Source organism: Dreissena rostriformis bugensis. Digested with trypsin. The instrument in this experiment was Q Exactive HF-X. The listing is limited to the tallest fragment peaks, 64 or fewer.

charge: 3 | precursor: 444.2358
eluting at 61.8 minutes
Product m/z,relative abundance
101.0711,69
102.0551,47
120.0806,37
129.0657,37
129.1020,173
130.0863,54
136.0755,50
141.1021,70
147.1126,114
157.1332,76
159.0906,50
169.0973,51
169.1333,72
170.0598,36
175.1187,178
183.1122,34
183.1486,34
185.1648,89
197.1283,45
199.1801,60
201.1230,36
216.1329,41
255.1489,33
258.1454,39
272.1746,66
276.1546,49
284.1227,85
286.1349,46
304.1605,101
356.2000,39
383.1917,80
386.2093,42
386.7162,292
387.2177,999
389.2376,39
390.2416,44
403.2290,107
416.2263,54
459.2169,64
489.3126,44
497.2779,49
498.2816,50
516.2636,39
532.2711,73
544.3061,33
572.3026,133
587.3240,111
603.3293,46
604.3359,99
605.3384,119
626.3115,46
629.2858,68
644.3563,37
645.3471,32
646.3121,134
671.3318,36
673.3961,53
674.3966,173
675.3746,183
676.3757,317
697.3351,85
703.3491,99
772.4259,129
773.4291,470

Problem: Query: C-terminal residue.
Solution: Residue: arginine (R).

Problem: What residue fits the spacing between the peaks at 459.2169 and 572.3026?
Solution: gap=113.0857; residue=leucine or isoleucine (L/I); residue mass=113.0841

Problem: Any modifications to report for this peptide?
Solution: Nope.

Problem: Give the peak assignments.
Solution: 175.1187 is y1; 304.1605 is y2; 403.2290 is y3; 532.2711 is y4; 646.3121 is y5; 129.0657 is b2; 459.2169 is b5; 572.3026 is b6; 629.2858 is y5-NH3; 101.0711 is a2; 544.3061 is a6; 102.0551 is imm. E

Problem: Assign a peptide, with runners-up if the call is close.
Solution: GASKDILNEVER
Certainty: almost certain

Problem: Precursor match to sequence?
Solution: That is an error of -2.5 ppm, since the calculated m/z is 444.2369.

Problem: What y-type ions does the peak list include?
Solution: y1, y2, y3, y4 and y5.